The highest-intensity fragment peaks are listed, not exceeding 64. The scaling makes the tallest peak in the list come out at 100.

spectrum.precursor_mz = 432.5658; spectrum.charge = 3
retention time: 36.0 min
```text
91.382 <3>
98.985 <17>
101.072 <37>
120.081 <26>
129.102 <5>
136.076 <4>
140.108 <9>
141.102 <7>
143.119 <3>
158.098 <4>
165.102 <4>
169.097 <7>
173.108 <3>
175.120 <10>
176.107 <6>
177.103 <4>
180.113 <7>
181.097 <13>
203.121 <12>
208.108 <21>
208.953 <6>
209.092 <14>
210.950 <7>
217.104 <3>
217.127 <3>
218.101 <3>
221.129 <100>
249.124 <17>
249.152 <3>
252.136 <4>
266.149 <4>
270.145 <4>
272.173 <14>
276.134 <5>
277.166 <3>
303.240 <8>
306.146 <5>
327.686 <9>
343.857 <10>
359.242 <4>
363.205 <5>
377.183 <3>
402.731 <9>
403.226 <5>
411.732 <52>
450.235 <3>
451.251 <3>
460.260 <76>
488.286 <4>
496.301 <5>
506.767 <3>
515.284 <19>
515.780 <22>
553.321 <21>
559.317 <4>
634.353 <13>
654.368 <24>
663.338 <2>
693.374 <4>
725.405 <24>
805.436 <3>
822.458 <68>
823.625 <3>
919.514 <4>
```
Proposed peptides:
1. TFQPPATGHK(+56.03)R, good
Mods: propionylation on K10
Calculated mass: 1294.6782 Da
Bonds covered: 9 of 10
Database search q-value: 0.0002
Source protein: Gasdermin-D (GSDMD, P57764)
Protein positions: 239-249
Observed mass: 1294.676 Da
Peak identities: 221.129 is a2; 460.260 is y8 2+; 822.458 is y7; 411.732 is y7 2+; 101.072 is imm(Q); 120.081 is imm(F); 725.405 is y6; 654.368 is y5; 515.780 is y9-NH3 2+; 553.321 is y4; 515.284 is y9-H2O 2+; 249.124 is b2; 175.120 is y1; 402.731 is y7-H2O 2+; 327.686 is y5 2+; 141.102 is int PA-CO; 169.097 is int PA; 363.205 is y6 2+; 496.301 is y3; 276.134 is int FQ; 270.145 is int PAT; 359.242 is y2; 266.149 is int PPA; 919.514 is y8; 252.136 is int PAT-H2O; 377.183 is b3; 805.436 is y7-NH3; 277.166 is y4 2+; 451.251 is y8-H2O 2+

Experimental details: The sample material stems from Homo sapiens. Sample details: strain: U2OS; material: cells (histone gel bands from total extract). Digestion of the proteins employed trypsin. Instrument: Q Exactive HF, HCD.